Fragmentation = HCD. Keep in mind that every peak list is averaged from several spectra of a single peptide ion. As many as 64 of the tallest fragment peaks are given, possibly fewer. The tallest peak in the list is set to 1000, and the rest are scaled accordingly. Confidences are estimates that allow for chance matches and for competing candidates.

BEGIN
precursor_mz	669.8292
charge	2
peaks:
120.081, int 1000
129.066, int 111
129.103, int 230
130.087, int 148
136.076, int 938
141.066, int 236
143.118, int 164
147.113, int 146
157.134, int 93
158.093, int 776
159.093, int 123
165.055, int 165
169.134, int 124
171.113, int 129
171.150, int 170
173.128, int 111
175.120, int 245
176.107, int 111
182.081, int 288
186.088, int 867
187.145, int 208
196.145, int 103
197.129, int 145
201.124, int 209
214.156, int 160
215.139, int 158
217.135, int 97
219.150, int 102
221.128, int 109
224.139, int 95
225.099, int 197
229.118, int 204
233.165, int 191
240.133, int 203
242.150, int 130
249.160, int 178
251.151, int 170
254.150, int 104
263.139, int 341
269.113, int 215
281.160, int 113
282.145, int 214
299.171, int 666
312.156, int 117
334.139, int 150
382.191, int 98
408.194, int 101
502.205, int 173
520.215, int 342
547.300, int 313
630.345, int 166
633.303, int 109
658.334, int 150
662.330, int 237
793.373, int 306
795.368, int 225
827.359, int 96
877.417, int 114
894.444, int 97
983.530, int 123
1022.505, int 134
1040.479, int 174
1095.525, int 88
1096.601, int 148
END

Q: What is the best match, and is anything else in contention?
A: NAIYLMLHSNY [very high, 99%]

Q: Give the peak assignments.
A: imm Y 136.076, b2 186.088, a2 158.093, b3 299.171, y4 520.215, y1 182.081, b3-17 282.145, y8 1040.479, y4-18 502.205, a2 M+1 159.093, y7 877.417, b3-18 281.160, y5 633.303, internal YLM 408.194, internal MLH 382.191

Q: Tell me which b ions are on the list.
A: b2 and b3.

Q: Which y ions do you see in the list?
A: y1, y4, y5, y7 and y8.

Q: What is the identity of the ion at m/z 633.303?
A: At m/z 633.303: y5, corresponding to the last 5 residues (LHSNY), charge 1+.